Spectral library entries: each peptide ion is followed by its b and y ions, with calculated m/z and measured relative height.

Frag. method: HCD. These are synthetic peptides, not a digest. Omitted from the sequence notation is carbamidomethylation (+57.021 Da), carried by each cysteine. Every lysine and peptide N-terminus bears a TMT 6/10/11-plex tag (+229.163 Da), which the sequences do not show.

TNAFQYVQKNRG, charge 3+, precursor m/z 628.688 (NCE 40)
232.140 8 = y2
331.218 22 = b1
346.183 15 = y3
416.254 13 = y5++
445.261 34 = b2
516.298 100 = b3
547.319 13 = y7++
663.366 63 = b4
703.441 13 = y4
720.401 13 = y10++
777.423 31 = y11++
791.425 59 = b5
826.962 14 = b10++
831.500 36 = y5
930.568 21 = y6
954.488 19 = b6
1093.632 18 = y7
1221.690 19 = y8

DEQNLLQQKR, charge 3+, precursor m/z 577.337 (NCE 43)
175.119 72 = y1
266.692 2 = y2++
330.721 4 = y3++
345.197 48 = b1
394.751 5 = y4++
451.293 9 = y5++
474.240 40 = b2
507.835 6 = y6++
532.377 3 = y2
564.856 6 = y7++
602.298 57 = b3
628.885 9 = y8++
660.435 6 = y3
693.407 26 = y9++
716.341 100 = b4
778.446 22 = b9++
829.425 33 = b5
901.578 10 = y5
942.509 13 = b6
1014.662 3 = y6
1070.568 6 = b7
1128.705 2 = y7
1198.627 2 = b8

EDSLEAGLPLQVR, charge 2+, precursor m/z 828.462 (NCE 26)
175.119 35 = y1
274.187 4 = y2
359.213 26 = b1
402.246 6 = y3
474.240 100 = b2
561.272 17 = b3
612.383 40 = y5
674.356 21 = b4
725.467 4 = y6
782.488 22 = y7
803.398 51 = b5
853.525 52 = y8
874.436 23 = b6
931.457 20 = b7
982.568 21 = y9
1044.541 69 = b8
1095.652 10 = y10
1182.684 56 = y11
1297.711 17 = y12
1481.805 13 = b12

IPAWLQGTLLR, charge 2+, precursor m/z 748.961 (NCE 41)
175.119 32 = y1
288.203 5 = y2
343.254 57 = b1
401.287 4 = y3
502.335 3 = y4
511.344 12 = b3
559.356 9 = y5
687.415 9 = y6
697.423 18 = b4
800.499 14 = y7
810.508 9 = b5
938.566 2 = b6
986.578 10 = y8
995.588 2 = b7
1057.615 10 = y9
1096.635 2 = b8
1154.668 100 = y10

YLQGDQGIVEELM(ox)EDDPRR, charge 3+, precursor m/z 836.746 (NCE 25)
175.119 12 = y1
214.640 100 = y3++
272.154 40 = y4++
329.667 4 = y5++
393.234 5 = b1
428.273 65 = y3
506.318 5 = b2
524.248 4 = y8++
543.300 9 = y4
588.769 4 = y9++
634.376 5 = b3
691.398 2 = b4
806.425 19 = b5
851.907 12 = y14++
934.483 4 = b6
937.931 2 = y16++
991.505 9 = b7
1001.960 2 = y17++
1058.502 4 = y18++
1104.589 16 = b8
1167.560 4 = b18++
1203.657 12 = b9
1332.700 7 = b10
1461.742 5 = b11
1574.826 4 = b12
1965.931 4 = b15

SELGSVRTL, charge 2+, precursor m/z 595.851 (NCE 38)
132.102 18 = y1
233.150 45 = y2
317.202 18 = b1
446.245 55 = b2
479.780 82 = b7++
488.319 9 = y4
530.303 36 = b8++
559.329 27 = b3
616.350 36 = b4
632.373 36 = y6
703.382 100 = b5
745.457 36 = y7
802.451 27 = b6
874.499 18 = y8

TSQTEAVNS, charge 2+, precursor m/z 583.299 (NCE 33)
106.050 1 = y1
220.093 23 = y2
418.250 2 = b2
546.308 14 = b3
647.356 19 = b4
776.399 55 = b5
847.436 100 = b6
946.504 31 = b7